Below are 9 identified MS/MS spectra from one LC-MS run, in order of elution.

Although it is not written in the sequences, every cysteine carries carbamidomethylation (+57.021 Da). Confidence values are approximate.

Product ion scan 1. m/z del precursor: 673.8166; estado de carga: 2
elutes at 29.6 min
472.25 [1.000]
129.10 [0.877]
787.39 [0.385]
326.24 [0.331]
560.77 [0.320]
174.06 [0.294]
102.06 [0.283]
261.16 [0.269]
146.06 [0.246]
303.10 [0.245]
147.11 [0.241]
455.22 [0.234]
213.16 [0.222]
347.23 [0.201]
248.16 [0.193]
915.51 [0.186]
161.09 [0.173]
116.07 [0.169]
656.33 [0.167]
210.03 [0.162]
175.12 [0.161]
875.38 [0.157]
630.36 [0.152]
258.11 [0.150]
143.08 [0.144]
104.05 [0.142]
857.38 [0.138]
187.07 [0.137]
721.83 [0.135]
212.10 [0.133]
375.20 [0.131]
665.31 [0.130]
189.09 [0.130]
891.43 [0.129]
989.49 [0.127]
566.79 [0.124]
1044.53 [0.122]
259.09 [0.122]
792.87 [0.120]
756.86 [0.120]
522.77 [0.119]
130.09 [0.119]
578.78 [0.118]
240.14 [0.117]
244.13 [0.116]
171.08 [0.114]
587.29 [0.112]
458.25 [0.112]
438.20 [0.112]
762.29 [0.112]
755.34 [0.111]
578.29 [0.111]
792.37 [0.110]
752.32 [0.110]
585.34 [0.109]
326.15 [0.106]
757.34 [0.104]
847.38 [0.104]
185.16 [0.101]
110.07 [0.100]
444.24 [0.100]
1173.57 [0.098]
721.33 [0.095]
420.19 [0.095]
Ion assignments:
- 147.11: y1
- 261.16: y2
- 375.20: y3
- 472.25: y4
- 585.34: y5
- 787.39: y7
- 458.25: y8++
- 1044.53: y9
- 522.77: y9++
- 1173.57: y10
- 587.29: y10++
- 174.06: b1
- 303.10: b2
- 875.38: b7
- 438.20: b7++
- 129.10: y1-H2O
- 130.09: y1-NH3
- 244.13: y2-NH3
- 455.22: y4-NH3
- 578.29: y10-H2O++
- 857.38: b7-H2O
- 146.06: a1
- 847.38: a7
- 665.31: parent-NH3++
- 212.10: internal PN
- 259.09: internal EE
- 326.15: internal PNN
- 444.24: internal KDSL
- 102.06: immonium E
- 104.05: immonium M
- 578.78: y10-H2O++ isotope
Suggested sequence: (+42.01)-MEEKDSLPNNK
Confidence in the match: 0.99
Modifications: acetylation on the N-terminus
Mass error: +0.2 ppm
Order taken from the database: D5-S6

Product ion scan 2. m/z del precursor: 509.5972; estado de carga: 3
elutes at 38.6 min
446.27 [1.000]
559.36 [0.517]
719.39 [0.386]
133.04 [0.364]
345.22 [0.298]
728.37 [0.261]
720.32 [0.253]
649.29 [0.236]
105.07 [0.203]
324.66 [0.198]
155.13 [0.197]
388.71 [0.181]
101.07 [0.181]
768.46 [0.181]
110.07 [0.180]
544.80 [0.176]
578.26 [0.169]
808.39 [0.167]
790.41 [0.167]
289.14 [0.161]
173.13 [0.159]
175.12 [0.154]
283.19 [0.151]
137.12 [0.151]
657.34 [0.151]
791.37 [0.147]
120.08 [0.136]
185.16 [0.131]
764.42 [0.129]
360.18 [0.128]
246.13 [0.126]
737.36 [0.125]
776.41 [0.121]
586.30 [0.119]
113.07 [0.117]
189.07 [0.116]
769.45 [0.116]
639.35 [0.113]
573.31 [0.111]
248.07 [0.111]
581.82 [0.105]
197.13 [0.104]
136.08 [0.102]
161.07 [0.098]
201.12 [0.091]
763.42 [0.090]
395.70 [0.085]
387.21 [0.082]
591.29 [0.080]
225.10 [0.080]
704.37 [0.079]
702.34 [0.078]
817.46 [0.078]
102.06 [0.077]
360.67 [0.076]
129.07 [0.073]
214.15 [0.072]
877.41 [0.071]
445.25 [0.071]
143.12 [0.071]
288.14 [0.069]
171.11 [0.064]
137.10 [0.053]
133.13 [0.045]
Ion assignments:
- 175.12: y1
- 345.22: y3
- 446.27: y4
- 559.36: y5
- 719.39: y6
- 737.36: b7
- 808.39: b8
- 591.29: y11-NH3++
- 578.26: b5-NH3
- 289.14: b5-H2O++
- 649.29: b6-NH3
- 324.66: b6-H2O++
- 360.18: b7-H2O++
- 791.37: b8-NH3
- 395.70: b8-H2O++
- 101.07: a1
- 214.15: a2
- 143.12: internal GL-CO
- 171.11: internal GL
- 173.13: internal IS-CO
- 201.12: internal IS
- 225.10: internal SH
- 102.06: immonium E
- 110.07: immonium H
- 133.04: immonium C(cam)
Suggested sequence: QISHEAAACITGLR
Confidence in the match: 0.90
Modifications: only the fixed ones
Mass error: +1.7 ppm
Order taken from the database: Q1-A7, G12-L13

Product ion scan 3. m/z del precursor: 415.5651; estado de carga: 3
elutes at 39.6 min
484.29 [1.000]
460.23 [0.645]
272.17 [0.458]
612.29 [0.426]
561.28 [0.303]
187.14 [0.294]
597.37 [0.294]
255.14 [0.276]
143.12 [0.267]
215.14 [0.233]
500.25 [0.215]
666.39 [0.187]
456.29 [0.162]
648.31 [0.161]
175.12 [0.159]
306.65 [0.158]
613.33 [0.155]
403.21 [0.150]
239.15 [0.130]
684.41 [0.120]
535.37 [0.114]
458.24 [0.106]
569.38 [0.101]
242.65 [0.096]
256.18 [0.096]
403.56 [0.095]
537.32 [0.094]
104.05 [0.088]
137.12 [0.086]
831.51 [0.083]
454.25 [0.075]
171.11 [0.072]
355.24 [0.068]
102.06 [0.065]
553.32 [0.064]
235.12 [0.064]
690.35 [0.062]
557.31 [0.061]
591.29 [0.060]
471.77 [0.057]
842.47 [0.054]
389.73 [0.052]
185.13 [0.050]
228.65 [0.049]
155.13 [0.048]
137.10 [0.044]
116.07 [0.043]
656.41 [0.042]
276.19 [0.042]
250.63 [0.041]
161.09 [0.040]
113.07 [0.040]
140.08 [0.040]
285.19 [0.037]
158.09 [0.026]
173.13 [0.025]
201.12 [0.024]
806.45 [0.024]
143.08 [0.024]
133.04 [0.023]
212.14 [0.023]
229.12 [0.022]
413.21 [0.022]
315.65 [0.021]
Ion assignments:
- 175.12: y1
- 272.17: y2
- 403.21: y3
- 460.23: y4
- 561.28: y5
- 648.31: y6
- 256.18: b2
- 355.24: b3
- 484.29: b4
- 242.65: b4++
- 597.37: b5
- 684.41: b6
- 842.47: b8
- 158.09: y1-NH3
- 255.14: y2-NH3
- 315.65: y6-H2O++
- 239.15: b2-NH3
- 666.39: b6-H2O
- 456.29: a4
- 656.41: a6
- 173.13: internal LS-CO
- 201.12: internal LS
- 229.12: internal VE
- 102.06: immonium E
- 104.05: immonium M
Suggested sequence: VRVELSTGMPR
Confidence in the match: 0.90
Modifications: none
Mass error: +2.2 ppm
Order taken from the database: V1-R2

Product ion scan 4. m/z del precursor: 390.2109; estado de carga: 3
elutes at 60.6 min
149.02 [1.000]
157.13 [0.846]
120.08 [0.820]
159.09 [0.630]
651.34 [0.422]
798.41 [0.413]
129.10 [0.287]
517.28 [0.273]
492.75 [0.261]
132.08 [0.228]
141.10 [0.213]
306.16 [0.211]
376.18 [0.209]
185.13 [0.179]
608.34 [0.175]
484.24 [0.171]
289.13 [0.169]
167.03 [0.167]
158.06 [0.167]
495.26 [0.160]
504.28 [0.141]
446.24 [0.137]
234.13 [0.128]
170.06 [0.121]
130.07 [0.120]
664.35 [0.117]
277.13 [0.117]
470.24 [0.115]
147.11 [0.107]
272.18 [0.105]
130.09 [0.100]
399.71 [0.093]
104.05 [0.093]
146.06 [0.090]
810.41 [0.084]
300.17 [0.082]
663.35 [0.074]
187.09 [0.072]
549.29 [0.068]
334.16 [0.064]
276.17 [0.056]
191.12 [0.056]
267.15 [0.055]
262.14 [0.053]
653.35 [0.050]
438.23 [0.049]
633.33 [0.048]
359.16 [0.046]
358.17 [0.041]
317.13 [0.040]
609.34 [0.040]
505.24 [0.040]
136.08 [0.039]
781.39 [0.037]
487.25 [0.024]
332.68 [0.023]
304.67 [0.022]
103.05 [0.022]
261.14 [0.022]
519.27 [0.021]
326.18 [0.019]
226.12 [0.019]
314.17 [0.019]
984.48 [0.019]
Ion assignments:
- 147.11: y1
- 262.14: y2
- 376.18: y3
- 504.28: y4
- 651.34: y5
- 326.18: y5++
- 798.41: y6
- 399.71: y6++
- 492.75: y7++
- 549.29: y8++
- 185.13: b2
- 129.10: y1-H2O
- 130.09: y1-NH3
- 358.17: y3-H2O
- 359.16: y3-NH3
- 487.25: y4-NH3
- 633.33: y5-H2O
- 781.39: y6-NH3
- 484.24: y7-NH3++
- 157.13: a2
- 272.18: internal LW-CO
- 276.17: internal FK
- 300.17: internal LW
- 306.16: internal WF-CO
- 334.16: internal WF
- 505.24: internal FKND
- 120.08: immonium F
- 159.09: immonium W
Suggested sequence: ALWFFKNDK
Confidence in the match: 0.99
Modifications: none
Mass error: +2.7 ppm
Order taken from the database: none

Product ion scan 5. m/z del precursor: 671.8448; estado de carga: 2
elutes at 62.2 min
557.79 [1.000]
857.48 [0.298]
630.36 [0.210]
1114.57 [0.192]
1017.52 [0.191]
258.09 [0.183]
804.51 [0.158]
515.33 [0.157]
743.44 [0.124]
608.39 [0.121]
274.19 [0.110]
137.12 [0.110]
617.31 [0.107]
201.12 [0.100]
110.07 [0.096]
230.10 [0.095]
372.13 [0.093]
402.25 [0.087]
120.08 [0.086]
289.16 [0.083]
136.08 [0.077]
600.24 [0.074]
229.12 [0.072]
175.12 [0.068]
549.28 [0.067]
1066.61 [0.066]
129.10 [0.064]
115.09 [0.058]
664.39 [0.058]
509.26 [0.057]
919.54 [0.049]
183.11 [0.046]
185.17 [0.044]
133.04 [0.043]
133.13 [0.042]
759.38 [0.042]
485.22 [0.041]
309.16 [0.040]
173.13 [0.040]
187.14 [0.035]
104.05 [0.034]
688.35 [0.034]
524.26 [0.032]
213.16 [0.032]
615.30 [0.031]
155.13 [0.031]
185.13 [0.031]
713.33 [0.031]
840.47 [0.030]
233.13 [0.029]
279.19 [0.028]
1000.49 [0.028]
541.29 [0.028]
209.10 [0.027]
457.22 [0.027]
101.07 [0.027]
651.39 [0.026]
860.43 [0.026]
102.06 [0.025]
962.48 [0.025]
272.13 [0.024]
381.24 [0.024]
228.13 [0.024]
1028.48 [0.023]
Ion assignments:
- 175.12: y1
- 289.16: y2
- 402.25: y3
- 515.33: y4
- 630.36: y5
- 743.44: y6
- 857.48: y7
- 1017.52: y8
- 509.26: y8++
- 1114.57: y9
- 557.79: y9++
- 615.30: y10++
- 229.12: b2
- 600.24: b5
- 713.33: b6
- 272.13: y2-NH3
- 1000.49: y8-NH3
- 549.28: y9-NH3++
- 201.12: a2
- 228.13: internal NL
- 230.10: internal PC-CO
- 258.09: internal PC
- 372.13: internal PCN
- 485.22: internal PCNL
- 133.04: immonium C(cam)
Suggested sequence: LDPCNLDLINR
Confidence in the match: 0.99
Modifications: only the fixed ones
Mass error: +2.9 ppm
Order taken from the database: none

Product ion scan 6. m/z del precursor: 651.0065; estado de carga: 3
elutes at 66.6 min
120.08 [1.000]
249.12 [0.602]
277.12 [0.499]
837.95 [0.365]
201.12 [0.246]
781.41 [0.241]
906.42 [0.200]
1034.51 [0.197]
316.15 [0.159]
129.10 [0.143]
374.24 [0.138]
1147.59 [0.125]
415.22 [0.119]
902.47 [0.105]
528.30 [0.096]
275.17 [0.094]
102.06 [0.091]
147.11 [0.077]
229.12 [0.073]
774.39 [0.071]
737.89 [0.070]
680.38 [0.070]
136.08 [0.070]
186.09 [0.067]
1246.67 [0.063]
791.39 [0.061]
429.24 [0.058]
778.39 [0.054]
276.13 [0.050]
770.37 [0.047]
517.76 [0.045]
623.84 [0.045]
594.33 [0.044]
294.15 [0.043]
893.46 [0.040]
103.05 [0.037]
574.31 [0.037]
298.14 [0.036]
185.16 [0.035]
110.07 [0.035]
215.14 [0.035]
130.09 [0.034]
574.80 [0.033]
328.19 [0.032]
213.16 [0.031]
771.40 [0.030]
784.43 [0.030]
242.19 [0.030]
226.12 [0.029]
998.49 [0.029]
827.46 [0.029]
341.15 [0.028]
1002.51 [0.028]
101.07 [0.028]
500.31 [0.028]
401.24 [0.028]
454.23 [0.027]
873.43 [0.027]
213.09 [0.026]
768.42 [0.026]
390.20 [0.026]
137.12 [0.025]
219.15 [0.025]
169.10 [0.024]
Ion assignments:
- 147.11: y1
- 275.17: y3
- 374.24: y4
- 791.39: y8
- 906.42: y9
- 1034.51: y10
- 517.76: y10++
- 1147.59: y11
- 1246.67: y12
- 623.84: y12++
- 680.38: y13++
- 737.89: y14++
- 781.41: y15++
- 837.95: y16++
- 902.47: y17++
- 277.12: b2
- 390.20: b3
- 129.10: y1-H2O
- 130.09: y1-NH3
- 201.12: y2-NH3
- 893.46: y17-H2O++
- 249.12: a2
- 185.16: internal IV-CO
- 213.16: internal IV
- 229.12: internal DI
- 242.19: internal IK
- 298.14: internal ISD-H2O
- 316.15: internal ISD
- 328.19: internal DIV
- 415.22: internal SDIV
- 429.24: internal ISDI
- 102.06: immonium E
- 120.08: immonium F
Suggested sequence: FEISDIVIKDSNTDVGAK
Confidence in the match: 0.99
Modifications: none
Mass error: +1.6 ppm
Order taken from the database: S11-D14, G16-A17

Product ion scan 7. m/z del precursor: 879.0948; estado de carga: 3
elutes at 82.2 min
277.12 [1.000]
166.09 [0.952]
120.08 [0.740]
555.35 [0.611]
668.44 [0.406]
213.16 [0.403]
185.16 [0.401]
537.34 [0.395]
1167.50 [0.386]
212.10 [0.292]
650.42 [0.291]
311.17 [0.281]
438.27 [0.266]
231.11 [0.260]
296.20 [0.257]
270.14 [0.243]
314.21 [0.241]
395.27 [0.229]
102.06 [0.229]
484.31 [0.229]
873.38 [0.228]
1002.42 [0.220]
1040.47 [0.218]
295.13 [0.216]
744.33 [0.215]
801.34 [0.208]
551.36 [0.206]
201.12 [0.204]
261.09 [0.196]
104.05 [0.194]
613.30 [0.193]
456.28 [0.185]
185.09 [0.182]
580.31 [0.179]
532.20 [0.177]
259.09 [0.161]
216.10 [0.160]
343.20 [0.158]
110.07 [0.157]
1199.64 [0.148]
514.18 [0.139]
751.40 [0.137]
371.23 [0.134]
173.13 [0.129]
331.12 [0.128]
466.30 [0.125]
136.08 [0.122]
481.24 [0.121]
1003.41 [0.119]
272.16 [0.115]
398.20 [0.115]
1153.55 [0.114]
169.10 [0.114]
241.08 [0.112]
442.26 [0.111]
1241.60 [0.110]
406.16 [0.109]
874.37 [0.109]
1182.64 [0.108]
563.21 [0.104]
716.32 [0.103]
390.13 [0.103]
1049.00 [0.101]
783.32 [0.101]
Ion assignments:
- 166.09: y1
- 295.13: y2
- 1167.50: y10
- 213.16: b2
- 314.21: b3
- 484.31: b5
- 555.35: b6
- 668.44: b7
- 277.12: y2-H2O
- 406.16: y3-H2O
- 296.20: b3-H2O
- 395.27: b4-H2O
- 466.30: b5-H2O
- 537.34: b6-H2O
- 650.42: b7-H2O
- 185.16: a2
- 169.10: internal PA
- 173.13: internal VT-CO
- 201.12: internal VT
- 212.10: internal NP
- 216.10: internal SQ
- 261.09: internal ME
- 270.14: internal PAT
- 272.16: internal TVA
- 311.17: internal PNV
- 331.12: internal SQD
- 343.20: internal TVAA
- 371.23: internal VTVA
- 390.13: internal MEE
- 398.20: internal PNVS
- 481.24: internal PATPN
- 580.31: internal PATPNV
- 613.30: internal PNVSTN
- 102.06: immonium E
- 104.05: immonium M
- 120.08: immonium F
Suggested sequence: IVTVAAISQDSNPATPNVSTNMEEF
Confidence in the match: 0.90
Modifications: none
Mass error: +5.4 ppm
Order taken from the database: I1-V2, V4-A5, S8-T15, P16-E23

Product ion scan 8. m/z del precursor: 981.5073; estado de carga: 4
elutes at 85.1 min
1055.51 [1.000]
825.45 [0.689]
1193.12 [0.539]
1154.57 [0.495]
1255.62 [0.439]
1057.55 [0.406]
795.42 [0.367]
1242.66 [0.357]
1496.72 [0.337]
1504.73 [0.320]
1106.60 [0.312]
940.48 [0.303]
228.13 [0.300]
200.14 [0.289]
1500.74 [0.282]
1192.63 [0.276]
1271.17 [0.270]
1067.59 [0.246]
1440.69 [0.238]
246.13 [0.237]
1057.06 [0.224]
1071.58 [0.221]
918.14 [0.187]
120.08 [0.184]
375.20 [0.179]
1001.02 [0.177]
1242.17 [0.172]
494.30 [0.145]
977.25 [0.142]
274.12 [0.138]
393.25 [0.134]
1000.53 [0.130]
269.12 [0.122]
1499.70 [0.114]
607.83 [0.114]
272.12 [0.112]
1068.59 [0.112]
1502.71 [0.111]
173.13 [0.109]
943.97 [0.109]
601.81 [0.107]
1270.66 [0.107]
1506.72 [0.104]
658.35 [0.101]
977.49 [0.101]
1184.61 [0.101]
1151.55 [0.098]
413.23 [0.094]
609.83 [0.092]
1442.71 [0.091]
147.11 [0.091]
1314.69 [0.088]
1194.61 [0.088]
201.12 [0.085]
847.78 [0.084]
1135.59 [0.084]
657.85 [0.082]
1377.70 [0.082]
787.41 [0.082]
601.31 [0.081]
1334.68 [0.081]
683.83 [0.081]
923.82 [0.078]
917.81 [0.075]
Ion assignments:
- 147.11: y1
- 393.25: y3
- 494.30: y4
- 825.45: y7
- 413.23: y7++
- 940.48: y8
- 1055.51: y9
- 1154.57: y10
- 1255.62: y11
- 1440.69: y13
- 274.12: b2
- 601.31: b10++
- 1314.69: b11
- 657.85: b11++
- 943.97: b16++
- 1000.53: b17++
- 1057.06: b18++
- 1106.60: b19++
- 1192.63: b21++
- 795.42: b21+++
- 1242.17: b22++
- 1270.66: b23++
- 1334.68: b24++
- 923.82: b25+++
- 683.83: y12-NH3++
- 1184.61: b10-NH3
- 246.13: a2
- 977.25: parent-NH3++++
- 173.13: internal LS-CO
- 200.14: internal NI-CO
- 201.12: internal LS
- 228.13: internal NI
- 272.12: internal VGD
- 120.08: immonium F
- 601.81: b10++ isotope
- 658.35: b11++ isotope
- 977.49: parent-NH3++++ isotope
- 1001.02: b17++ isotope
- 1193.12: b21++ isotope
- 1242.66: b22++ isotope
- 1271.17: b23++ isotope
Suggested sequence: CLSEDKKNIILEEGKEILVGDVGQTVDDPYATFVK
Confidence in the match: 0.99
Modifications: only the fixed ones
Mass error: +2.0 ppm
Order taken from the database: C1-L2, S3-I10, E12-E16, G20-D21, P29-A31, F33-V34

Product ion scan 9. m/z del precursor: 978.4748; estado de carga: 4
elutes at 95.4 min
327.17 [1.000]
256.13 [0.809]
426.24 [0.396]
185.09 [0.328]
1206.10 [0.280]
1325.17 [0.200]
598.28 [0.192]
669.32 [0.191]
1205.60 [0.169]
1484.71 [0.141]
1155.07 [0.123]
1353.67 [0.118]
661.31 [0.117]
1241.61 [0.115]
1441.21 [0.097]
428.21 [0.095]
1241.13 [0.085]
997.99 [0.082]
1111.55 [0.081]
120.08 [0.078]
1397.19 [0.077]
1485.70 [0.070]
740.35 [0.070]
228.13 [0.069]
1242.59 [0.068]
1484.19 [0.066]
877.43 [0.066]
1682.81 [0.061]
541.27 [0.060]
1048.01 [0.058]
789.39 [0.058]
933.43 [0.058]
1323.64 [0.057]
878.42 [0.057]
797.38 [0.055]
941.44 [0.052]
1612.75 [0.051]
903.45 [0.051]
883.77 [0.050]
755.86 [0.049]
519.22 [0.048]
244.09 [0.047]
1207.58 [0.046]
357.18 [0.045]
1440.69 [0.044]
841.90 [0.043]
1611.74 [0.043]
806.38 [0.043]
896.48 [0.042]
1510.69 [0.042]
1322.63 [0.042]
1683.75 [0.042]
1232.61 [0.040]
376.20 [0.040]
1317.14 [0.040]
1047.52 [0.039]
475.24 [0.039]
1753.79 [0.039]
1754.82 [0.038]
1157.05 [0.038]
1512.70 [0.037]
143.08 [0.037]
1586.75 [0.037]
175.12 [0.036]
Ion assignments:
- 175.12: y1
- 475.24: y3
- 661.31: y5
- 789.39: y6
- 1322.63: y10
- 1510.69: y12
- 755.86: y12++
- 1611.74: y13
- 806.38: y13++
- 1682.81: y14
- 841.90: y14++
- 877.43: y15++
- 941.44: y16++
- 997.99: y17++
- 1047.52: y18++
- 1111.55: y20++
- 1155.07: y21++
- 1205.60: y22++
- 1241.13: y23++
- 1325.17: y25++
- 883.77: y25+++
- 1353.67: y26++
- 1397.19: y27++
- 1440.69: y28++
- 1484.19: y29++
- 1242.59: y38+++
- 541.27: b6
- 669.32: b8
- 797.38: b10
- 1232.61: y23-NH3++
- 1612.75: y32-H2O++
- 228.13: internal GAV
- 428.21: internal PAATS
- 120.08: immonium F
- 1048.01: y18++ isotope
- 1206.10: y22++ isotope
Suggested sequence: (+43.01)-AAAAVNGAAGFSSSGPAATSGAVLQAATGMYEQLKGEWNR
Confidence in the match: 0.99
Modifications: carbamylation on the N-terminus
Mass error: -0.1 ppm
Order taken from the database: A1-A2, A3-N6, G7-A8, A9-G10, P16-A17, G21-A22, G29-M30, Y31-L34, G36-E37, W38-N39

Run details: The specimen is from Homo sapiens. Triplex SILAC-labelled cells treated with DMSO or lenalidomide; lysates digested, either anti-K-ε-GG (diGly) peptide enrichment or whole proteome; basic reversed-phase fractionation; LC-MS/MS on Q Exactive. Ions fragmented via HCD.